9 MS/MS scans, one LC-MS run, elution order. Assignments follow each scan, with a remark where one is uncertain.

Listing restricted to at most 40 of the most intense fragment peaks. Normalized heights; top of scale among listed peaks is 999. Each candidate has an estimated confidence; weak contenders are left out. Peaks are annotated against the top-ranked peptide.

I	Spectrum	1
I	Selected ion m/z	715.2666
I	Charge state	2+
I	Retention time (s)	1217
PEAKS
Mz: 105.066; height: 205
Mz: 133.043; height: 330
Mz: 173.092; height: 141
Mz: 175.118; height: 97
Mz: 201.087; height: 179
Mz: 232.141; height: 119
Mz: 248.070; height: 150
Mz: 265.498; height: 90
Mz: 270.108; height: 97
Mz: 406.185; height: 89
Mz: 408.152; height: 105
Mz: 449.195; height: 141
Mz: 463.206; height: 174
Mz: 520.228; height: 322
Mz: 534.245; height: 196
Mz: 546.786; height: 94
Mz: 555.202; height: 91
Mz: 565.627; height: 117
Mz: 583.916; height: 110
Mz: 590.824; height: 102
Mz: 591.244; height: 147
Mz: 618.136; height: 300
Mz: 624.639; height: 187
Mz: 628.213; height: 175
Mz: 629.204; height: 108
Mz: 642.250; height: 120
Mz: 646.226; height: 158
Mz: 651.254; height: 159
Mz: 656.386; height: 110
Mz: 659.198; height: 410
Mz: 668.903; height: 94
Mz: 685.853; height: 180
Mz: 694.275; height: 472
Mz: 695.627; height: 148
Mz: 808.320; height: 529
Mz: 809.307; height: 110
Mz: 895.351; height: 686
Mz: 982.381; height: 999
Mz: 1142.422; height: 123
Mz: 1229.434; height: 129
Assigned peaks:
ion	m/z
y1 +R	175.118
y2 +G	232.141
y3 +C(pam)	406.185
y4 +G	463.206
y5 +A	534.245
y6 +C(cam)	694.275
y7 +N	808.320
y8 +S	895.351
y9 +S	982.381
y10 +C(cam)	1142.422
y11 +S	1229.434
b2 +EA	201.087
b3-H2O	270.108
a2	173.092
int(SC(cam))	248.070
imm. C(cam)	133.043
Top candidate: EASC(cam)SSNC(cam)AGC(pam)GR (90%)

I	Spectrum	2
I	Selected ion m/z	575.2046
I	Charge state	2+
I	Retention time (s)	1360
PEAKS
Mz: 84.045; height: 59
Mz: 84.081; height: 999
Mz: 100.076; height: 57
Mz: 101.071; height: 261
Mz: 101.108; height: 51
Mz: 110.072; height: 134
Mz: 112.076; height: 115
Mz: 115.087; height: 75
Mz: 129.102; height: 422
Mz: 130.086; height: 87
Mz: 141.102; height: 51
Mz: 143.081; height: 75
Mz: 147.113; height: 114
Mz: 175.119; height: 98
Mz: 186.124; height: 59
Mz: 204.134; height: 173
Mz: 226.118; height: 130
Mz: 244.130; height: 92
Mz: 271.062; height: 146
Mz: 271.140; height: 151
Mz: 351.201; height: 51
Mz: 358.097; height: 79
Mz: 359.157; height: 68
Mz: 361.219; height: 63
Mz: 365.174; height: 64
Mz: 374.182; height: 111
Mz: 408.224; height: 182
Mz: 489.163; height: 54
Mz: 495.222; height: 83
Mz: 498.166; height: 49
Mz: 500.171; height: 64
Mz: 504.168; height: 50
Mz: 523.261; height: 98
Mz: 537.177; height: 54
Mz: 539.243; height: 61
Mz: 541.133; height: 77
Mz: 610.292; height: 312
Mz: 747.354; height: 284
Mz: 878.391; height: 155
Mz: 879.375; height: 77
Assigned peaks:
ion	m/z
y1 +K	147.113
y2 +G	204.134
y3 +F	351.201
y4 +G	408.224
y5 +D	523.261
y6 +S	610.292
b2 +DK	244.130
y1-H2O	129.102
y1-NH3	130.086
y2-H2O	186.124
b2-H2O	226.118
imm. Q-NH3	84.045
imm. K-NH3	84.081
imm. Q	101.071
imm. K	101.108
Top candidate: DKDQSDGFGK with an iron(III) ion in place of three protons (+52.911 Da); the site is not settled (90%)

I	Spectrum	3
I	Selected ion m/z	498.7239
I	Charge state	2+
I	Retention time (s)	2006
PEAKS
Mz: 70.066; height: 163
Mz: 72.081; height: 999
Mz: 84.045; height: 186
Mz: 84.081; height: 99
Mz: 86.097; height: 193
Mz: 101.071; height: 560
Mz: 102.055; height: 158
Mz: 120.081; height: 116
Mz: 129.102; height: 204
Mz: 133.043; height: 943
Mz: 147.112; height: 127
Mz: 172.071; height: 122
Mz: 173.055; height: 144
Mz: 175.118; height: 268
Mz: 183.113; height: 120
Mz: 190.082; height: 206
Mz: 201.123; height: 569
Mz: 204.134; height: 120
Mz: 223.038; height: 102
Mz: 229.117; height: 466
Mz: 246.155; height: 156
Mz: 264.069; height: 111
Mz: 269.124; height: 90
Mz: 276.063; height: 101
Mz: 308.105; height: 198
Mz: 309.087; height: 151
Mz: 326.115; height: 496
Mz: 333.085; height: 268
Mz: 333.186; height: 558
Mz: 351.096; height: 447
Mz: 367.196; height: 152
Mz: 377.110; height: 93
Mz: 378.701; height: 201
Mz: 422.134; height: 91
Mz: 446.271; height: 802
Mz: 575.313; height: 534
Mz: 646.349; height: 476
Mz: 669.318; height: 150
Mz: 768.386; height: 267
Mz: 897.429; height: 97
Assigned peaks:
ion	m/z
y1 +R	175.118
y2 +A	246.155
y3 +S	333.186
y4 +L	446.271
y5 +E	575.313
y6 +A	646.349
b2 +AC(triox)	223.038
b3 +Q	351.096
b4 +A	422.134
y7-H2O^2+	378.701
b3-H2O	333.085
imm. E-H2O	84.045
imm. L/I	86.097
imm. Q	101.071
imm. E	102.055
Top candidate: AC(triox)QAELSAR (85%) / anything else (15%)

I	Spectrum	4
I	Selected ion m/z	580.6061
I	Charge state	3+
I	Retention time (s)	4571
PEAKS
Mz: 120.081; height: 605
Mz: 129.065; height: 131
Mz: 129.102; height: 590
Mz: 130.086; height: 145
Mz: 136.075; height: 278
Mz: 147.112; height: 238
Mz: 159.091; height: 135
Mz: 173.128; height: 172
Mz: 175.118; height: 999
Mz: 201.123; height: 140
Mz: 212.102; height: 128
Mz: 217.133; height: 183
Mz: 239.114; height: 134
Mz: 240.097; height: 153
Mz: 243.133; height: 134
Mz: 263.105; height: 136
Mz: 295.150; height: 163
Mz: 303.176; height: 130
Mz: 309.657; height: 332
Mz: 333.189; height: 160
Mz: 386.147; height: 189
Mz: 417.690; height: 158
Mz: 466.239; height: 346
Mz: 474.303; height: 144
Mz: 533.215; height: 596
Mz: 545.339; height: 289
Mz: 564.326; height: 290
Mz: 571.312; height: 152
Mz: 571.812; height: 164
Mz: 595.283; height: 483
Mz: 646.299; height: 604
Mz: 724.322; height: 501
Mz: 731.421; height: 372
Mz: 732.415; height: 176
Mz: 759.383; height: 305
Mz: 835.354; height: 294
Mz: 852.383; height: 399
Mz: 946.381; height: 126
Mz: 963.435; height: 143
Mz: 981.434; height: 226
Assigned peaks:
ion	m/z
y1 +R	175.118
y2 +Q	303.176
y3 +Y	466.239
y4 +E	595.283
y5 +E	724.322
y6 +Q	852.383
b2 +HT	239.114
b3 +M(ox)	386.147
b4 +F	533.215
b5 +I	646.299
b6 +L	759.383
y6-NH3	835.354
y6-H2O^2+	417.690
int(LE)	243.133
imm. F	120.081
imm. Y	136.075
Top candidate: HTM(ox)FILEQEEYQR (99%)

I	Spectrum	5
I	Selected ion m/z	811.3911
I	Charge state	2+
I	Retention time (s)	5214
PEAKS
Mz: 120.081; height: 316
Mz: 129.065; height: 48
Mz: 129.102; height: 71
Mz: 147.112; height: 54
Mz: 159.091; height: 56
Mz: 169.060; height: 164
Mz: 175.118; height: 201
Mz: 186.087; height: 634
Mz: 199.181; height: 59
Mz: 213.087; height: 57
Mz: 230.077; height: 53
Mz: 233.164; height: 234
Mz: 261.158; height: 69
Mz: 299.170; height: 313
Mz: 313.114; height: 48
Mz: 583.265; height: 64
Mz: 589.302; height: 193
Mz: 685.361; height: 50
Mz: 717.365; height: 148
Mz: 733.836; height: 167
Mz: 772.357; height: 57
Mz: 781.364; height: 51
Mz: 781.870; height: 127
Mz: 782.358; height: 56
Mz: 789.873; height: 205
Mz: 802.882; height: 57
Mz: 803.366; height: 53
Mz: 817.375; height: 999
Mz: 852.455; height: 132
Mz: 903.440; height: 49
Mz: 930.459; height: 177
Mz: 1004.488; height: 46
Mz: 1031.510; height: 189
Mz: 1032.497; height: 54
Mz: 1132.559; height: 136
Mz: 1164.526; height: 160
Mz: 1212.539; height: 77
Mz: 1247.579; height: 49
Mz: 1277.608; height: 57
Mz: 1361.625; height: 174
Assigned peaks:
ion	m/z
y1 +R	175.118
y4 +SC(pam)F	583.265
y6 +PH	817.375
y7 +L	930.459
y8 +T	1031.510
y9 +T	1132.559
y10 +D	1247.579
y11 +N	1361.625
b2 +FL	261.158
a2	233.164
precursor-NH3^2+	802.882
int(ND)	230.077
imm. F	120.081
Top candidate: FLNDTTLPHSC(pam)FR (70%) / anything else (30%)

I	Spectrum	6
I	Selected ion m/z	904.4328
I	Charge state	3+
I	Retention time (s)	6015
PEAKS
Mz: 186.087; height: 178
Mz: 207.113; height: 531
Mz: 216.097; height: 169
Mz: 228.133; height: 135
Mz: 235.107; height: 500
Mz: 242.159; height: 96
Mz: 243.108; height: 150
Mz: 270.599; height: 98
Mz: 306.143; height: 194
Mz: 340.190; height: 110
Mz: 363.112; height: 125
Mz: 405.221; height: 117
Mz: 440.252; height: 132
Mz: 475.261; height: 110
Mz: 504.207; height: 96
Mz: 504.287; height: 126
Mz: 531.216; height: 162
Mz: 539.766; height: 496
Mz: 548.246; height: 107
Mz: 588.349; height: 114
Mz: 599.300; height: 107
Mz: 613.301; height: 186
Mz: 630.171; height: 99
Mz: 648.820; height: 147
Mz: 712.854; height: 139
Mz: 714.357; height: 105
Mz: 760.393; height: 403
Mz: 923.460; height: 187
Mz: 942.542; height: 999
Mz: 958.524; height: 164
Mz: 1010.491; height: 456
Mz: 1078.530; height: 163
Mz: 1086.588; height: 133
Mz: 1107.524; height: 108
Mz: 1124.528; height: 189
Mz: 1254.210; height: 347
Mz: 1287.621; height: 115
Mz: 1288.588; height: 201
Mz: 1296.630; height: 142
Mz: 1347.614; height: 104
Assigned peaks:
ion	m/z
y5	475.261
y6 +I	588.349
y8 +GD	760.393
y9 +Y	923.460
y10 +S	1010.491
y11 +N	1124.528
b10	1078.530
b10^2+	539.766
b11^2+ +F	613.301
b12 +A	1296.630
b12^2+	648.820
b13^2+ +Q	712.854
y11-NH3	1107.524
Top candidate: N(deam)GLHRPVSTDFAQYNSYGDISGGVR (70%) / anything else (30%)

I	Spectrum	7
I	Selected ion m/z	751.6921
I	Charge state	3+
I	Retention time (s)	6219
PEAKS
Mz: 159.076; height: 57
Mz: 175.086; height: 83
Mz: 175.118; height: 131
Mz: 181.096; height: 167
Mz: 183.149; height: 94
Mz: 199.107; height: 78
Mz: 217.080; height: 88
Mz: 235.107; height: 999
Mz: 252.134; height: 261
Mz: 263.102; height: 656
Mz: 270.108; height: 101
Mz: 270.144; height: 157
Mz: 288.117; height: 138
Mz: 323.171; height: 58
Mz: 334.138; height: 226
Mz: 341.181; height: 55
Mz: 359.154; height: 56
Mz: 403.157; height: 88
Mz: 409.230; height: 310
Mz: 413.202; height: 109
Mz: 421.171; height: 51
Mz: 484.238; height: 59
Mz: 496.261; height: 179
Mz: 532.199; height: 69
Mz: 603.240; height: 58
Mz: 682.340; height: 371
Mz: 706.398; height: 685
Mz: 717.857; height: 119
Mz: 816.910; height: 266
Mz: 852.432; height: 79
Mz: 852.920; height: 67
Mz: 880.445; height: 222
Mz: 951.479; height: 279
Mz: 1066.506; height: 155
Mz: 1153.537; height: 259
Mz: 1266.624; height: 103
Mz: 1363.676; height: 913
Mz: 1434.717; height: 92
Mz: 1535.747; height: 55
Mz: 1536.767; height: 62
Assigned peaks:
ion	m/z
y1 +R	175.118
y3 +PH	409.230
y4 +S	496.261
y6 +PL	706.398
y7 +C(pam)	880.445
y8 +A	951.479
y9 +D	1066.506
y10 +S	1153.537
y11 +L	1266.624
y12 +P	1363.676
y12^2+	682.340
y13 +A	1434.717
y13^2+	717.857
y14 +T	1535.747
y15^2+ +P	816.910
y16^2+ +A	852.432
b2 +DF	263.102
b3 +A	334.138
b4 +S	421.171
b4-H2O	403.157
b5-H2O	532.199
b6-H2O	603.240
a2	235.107
int(AS)	159.076
int(PT-H2O)	181.096
int(PT)	199.107
int(SE)	217.080
int(APT-H2O)	252.134
int(ASE-H2O)	270.108
int(APT)	270.144
int(ASE)	288.117
int(APTA)	341.181
int(ASEA)	359.154
int(PLSD)	413.202
int(PLSDA)	484.238
Top candidate: DFASEAPTAPLSDAC(pam)PLSPHR (75%) / anything else (25%)

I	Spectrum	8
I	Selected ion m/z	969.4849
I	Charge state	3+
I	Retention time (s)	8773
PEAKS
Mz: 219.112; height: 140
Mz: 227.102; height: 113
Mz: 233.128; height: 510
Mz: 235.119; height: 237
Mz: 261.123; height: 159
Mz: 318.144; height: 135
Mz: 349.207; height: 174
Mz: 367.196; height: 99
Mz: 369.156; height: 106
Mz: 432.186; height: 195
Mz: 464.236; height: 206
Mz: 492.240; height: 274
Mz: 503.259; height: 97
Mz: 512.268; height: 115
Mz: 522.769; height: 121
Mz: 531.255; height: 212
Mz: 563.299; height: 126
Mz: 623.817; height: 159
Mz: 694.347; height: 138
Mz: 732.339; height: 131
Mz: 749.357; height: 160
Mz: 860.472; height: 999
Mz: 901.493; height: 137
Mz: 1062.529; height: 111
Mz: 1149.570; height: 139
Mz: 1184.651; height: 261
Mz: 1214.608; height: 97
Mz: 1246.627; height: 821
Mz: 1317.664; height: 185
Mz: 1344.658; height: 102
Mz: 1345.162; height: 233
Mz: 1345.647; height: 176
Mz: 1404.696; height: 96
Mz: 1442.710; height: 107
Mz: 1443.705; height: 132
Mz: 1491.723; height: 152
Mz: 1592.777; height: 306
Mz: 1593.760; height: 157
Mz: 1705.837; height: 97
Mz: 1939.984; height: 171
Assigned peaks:
ion	m/z
y3 +TTK	349.207
y4 +D	464.236
y5 +V	563.299
y8 +PSL	860.472
y9 +W(ox)	1062.529
y10 +S	1149.570
y11 +P	1246.627
y11^2+	623.817
y12 +A	1317.664
y13 +S	1404.696
y14 +S	1491.723
y15 +T	1592.777
y16 +L	1705.837
y18 +PH	1939.984
y23^2+	1214.608
y25^2+ +PY	1344.658
b2 +AF	219.112
b7	749.357
y9-H2O^2+	522.769
y13-NH3^2+	694.347
b7-NH3	732.339
int(PY-CO)	233.128
int(PH)	235.119
int(PY)	261.123
int(PYG)	318.144
int(PYGN)	432.186
int(PSLVD)	512.268
int(PYGNV)	531.255
y25^2+ iso1	1345.162
Top candidate: AFPYGNVAFPHLTSSAPSW(ox)PSLVDTTK (90%)

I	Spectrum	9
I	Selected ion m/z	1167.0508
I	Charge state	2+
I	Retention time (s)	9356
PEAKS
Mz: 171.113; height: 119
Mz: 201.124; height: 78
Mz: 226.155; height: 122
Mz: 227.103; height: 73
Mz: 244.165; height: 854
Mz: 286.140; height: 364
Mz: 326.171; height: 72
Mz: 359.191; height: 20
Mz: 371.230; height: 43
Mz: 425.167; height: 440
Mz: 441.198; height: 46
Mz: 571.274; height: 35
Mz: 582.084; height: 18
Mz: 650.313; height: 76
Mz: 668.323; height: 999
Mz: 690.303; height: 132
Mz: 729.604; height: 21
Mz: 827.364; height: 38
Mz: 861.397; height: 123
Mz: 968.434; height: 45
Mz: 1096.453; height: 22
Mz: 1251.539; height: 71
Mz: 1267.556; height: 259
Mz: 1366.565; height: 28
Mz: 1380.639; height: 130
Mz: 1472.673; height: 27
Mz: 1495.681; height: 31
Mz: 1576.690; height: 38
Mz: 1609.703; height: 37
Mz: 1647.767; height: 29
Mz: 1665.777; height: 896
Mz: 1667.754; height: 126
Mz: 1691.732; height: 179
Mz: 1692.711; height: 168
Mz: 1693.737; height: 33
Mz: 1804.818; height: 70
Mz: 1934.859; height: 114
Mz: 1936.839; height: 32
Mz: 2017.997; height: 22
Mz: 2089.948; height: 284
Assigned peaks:
ion	m/z
y2 +PK	244.165
y3 +D	359.191
y5 +PD	571.274
y6 +P	668.323
y9 +QYD(na)	1096.453
y13	1609.703
y16 +PEV	1934.859
b2 +GL	171.113
b3 +D	286.140
b14	1665.777
b18	2089.948
y2-H2O	226.155
y6-H2O	650.313
b14-H2O	1647.767
int(PE)	227.103
int(DIP)	326.171
int(PPDD)	425.167
int(PEVD)	441.198
Top candidate: GLDIPEVDWIVQYDPPDDPK with a sodium ion in place of a proton (+21.982 Da) (unlocalised) (40%) / anything else (60%)

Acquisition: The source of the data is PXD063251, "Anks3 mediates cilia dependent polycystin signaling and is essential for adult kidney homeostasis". The sample was taken from Mus musculus. Experimental condition: strain: Pkd1 flox/flox; Pax8rtTA; TetOCre; material: primary kidney cell culture; extract: anti-Anks3 immunoprecipitate, 75 kDa gel band. Proteins were digested with trypsin. The measurements were made on Q Exactive Plus.